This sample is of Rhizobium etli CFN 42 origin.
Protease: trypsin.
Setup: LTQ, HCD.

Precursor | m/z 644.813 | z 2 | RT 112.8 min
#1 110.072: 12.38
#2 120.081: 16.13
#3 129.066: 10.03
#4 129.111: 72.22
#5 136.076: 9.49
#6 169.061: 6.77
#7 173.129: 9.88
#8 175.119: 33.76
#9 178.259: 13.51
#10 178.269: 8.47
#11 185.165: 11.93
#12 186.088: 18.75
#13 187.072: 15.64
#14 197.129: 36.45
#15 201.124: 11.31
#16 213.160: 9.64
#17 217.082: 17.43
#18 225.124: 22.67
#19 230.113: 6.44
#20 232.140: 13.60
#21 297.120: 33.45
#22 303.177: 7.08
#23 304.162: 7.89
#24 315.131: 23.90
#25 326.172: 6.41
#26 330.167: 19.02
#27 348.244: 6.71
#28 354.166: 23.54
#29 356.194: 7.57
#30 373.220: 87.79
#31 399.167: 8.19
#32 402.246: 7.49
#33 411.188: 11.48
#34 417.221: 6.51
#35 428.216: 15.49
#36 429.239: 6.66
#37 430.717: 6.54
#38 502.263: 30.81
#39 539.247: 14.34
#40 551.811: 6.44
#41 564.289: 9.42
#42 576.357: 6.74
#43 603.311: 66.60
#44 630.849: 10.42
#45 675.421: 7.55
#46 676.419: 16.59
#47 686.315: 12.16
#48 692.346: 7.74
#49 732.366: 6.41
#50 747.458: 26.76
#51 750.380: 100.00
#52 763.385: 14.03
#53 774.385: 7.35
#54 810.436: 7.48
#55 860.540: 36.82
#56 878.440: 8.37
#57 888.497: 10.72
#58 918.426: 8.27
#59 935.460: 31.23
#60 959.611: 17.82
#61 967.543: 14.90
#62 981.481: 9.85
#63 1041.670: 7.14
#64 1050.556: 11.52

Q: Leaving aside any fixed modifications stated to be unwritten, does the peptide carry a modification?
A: Yep: cyclisation to pyroglutamate on the N-terminus.

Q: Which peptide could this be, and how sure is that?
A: (-17.03)-QIEGQFTEPTR
Conf.: confident, 99%

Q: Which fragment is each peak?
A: imm(F) 120.081, int EG-H2O 169.061, y1 175.119, int GQ 186.088, int EG 187.072, a2 197.129, b2 225.124, int EGQ-H2O 297.120, int EGQ 315.131, a3 326.172, b3 354.166, y3-NH3 356.194, y3 373.220, b4 411.188, int IEGQ 428.216, y7-H2O++ 430.717, y4 502.263, b5 539.247, y5 603.311, b6 686.315, y6-H2O 732.366, y6 750.380, y7 878.440, y8-NH3 918.426, y8 935.460

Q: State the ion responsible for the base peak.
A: That's y6 at m/z 750.380, in other words the last 6 residues (FTEPTR), charge 1+.

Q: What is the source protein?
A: Glucose-6-phosphate 1-dehydrogenase (zwf1, Q2KCB6), residues 35 to 45.

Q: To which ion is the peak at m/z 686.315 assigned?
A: m/z 686.315 is labelled b6, which refers to the first 6 residues (QIEGQF), charge 1+.